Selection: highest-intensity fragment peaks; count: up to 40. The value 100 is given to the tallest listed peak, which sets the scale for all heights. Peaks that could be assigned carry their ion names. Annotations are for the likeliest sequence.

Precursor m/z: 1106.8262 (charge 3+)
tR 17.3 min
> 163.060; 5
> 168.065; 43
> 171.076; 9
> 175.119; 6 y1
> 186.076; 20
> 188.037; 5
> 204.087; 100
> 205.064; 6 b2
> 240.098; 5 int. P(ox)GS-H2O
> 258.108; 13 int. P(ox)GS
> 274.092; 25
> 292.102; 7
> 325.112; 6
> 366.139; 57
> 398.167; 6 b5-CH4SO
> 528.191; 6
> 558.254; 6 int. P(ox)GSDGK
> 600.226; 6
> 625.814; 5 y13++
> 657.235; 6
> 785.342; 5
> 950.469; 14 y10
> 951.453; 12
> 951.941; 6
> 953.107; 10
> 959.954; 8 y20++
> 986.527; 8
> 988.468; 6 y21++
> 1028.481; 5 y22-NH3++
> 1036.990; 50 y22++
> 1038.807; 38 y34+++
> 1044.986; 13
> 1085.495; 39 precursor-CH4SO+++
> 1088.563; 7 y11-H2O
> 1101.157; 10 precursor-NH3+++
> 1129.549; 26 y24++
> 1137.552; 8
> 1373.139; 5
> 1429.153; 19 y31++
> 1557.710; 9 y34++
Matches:
1) GM(ox)P(ox)GSP(ox)GGP(ox)GSDGKPGPP(ox)GSQGESGRP(ox)GPP(ox)GPSGPR [0.30]
Precursor neutral mass: 3317.457 Da

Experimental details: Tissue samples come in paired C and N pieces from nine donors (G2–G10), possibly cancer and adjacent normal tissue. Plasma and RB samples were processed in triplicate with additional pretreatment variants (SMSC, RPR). The protease here was trypsin. Fragmented using HCD.